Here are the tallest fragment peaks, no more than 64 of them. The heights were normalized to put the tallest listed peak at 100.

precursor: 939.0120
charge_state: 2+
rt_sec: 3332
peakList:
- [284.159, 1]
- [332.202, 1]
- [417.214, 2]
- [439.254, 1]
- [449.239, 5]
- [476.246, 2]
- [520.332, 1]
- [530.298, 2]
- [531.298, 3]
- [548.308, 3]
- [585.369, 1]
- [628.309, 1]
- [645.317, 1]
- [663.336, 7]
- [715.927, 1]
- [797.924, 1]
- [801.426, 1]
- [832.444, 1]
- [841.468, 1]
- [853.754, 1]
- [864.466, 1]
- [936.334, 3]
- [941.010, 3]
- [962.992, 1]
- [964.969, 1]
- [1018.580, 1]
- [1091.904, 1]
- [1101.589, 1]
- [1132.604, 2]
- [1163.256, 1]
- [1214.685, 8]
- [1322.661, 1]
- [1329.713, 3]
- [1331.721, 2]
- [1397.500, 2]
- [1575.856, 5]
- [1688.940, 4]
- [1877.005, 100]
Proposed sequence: TSIFVDPVLEMIEGAKK, probability 0.90
Modifications: none | Monoisotopic mass: 1876.0016 Da | Error: +4.2 ppm | Share of listed intensity explained: 79% | Bond coverage: 7 of 16 | Measured neutral mass: 1876.009 Da
Peak annotations: 1877.005 precursor, 1214.685 y(11), 663.336 b(6), 1575.856 y(14), 449.239 b(4), 1688.940 y(15), 1329.713 y(12), 548.308 b(5), 530.298 b(5)-H2O, 1018.580 y(9), 645.317 b(6)-H2O, 284.159 b(3)-H2O, 439.254 internal-PVLE, 1101.589 b(10)

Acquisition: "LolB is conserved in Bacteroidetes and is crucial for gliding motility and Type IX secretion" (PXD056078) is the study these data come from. The biological material was derived from Flavobacterium johnsoniae. enzyme=trypsin. Instrument | timsTOF Pro.